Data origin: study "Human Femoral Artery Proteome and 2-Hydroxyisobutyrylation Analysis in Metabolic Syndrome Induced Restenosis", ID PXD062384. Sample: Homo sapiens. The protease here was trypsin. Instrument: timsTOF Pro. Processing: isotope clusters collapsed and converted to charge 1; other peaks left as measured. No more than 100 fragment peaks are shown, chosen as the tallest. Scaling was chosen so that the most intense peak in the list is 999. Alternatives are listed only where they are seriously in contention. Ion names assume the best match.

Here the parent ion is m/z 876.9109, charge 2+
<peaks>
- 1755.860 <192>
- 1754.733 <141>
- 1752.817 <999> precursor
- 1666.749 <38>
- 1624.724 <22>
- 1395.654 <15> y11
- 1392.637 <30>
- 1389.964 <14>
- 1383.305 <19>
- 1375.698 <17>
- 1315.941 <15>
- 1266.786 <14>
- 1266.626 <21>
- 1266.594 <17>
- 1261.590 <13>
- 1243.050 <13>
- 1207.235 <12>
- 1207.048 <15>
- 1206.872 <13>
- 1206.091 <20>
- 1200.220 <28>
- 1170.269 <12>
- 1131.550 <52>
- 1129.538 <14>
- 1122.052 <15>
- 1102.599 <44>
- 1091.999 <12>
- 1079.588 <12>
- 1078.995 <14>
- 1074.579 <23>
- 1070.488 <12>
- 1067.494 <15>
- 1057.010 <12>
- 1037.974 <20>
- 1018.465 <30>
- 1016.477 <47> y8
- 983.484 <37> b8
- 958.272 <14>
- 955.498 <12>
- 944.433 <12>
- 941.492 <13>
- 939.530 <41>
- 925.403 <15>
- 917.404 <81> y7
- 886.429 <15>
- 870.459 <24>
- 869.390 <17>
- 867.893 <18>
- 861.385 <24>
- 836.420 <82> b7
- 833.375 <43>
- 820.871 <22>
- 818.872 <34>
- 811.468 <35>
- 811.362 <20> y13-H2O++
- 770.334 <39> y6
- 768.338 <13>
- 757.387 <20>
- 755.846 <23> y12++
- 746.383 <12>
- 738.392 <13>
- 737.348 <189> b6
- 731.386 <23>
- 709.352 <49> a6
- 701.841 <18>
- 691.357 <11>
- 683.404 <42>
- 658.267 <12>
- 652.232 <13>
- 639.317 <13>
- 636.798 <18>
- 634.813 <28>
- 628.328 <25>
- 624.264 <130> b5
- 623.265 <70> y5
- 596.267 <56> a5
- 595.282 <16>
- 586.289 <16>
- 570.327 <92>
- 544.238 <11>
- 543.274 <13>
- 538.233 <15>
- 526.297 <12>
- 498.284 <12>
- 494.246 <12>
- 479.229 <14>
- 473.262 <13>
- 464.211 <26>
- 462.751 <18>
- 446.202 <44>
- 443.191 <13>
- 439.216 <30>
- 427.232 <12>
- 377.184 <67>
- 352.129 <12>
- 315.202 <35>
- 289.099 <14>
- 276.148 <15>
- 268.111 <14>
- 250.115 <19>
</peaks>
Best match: LEDEHLVFFC[Carbamidomethyl]QMGK
Assignment confidence: high
Molecular formula: C78H117N19O23S2
Monoisotopic mass: 1751.8011 Da
Mass error: +3.5 ppm
Share of listed intensity explained: 47%
Species: Homo sapiens
Precursor neutral mass: 1751.807 Da